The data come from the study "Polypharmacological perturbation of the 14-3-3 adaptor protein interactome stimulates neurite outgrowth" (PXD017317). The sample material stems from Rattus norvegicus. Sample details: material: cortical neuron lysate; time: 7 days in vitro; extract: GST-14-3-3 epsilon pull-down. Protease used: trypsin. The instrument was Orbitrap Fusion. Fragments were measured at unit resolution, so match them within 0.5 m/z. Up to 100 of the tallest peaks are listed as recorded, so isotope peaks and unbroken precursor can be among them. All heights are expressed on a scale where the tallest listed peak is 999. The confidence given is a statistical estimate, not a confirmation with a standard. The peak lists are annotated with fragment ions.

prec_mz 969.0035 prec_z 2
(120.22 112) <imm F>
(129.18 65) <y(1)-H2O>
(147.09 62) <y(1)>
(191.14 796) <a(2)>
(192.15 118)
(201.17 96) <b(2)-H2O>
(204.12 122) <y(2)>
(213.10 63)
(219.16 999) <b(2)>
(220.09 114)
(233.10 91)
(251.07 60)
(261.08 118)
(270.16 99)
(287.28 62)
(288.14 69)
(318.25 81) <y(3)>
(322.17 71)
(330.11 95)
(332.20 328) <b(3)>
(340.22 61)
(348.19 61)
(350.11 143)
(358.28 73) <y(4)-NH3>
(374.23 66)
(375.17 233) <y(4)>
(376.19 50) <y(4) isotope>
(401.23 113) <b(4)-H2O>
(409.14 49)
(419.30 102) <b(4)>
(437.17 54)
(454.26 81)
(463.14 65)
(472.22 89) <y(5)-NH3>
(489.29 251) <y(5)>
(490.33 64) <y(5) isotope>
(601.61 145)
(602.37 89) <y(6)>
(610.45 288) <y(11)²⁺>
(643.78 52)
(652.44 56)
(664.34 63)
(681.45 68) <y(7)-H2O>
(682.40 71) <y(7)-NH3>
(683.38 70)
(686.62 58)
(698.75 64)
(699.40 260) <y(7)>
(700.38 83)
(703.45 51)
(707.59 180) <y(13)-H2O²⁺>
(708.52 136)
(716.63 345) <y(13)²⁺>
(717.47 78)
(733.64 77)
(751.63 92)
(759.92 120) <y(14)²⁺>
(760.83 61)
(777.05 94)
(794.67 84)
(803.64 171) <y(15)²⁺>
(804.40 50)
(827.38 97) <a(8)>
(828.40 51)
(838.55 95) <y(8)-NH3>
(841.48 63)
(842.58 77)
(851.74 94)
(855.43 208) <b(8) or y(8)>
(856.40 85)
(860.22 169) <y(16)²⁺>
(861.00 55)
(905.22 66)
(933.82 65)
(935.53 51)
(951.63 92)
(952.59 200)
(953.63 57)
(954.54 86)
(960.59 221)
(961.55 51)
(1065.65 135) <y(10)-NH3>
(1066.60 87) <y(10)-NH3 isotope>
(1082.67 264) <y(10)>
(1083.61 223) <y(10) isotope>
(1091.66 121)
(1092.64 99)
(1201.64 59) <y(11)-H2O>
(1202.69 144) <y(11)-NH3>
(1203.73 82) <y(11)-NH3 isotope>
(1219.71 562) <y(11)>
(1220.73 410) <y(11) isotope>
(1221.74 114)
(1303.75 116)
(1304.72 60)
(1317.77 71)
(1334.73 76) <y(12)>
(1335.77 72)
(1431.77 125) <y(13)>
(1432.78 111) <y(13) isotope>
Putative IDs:
  AFLSSPDHLNRPINGNGK - 99%
Molecular formula: C84H133N27O26; Precursor error: +0.5 ppm; Matched intensity: 63%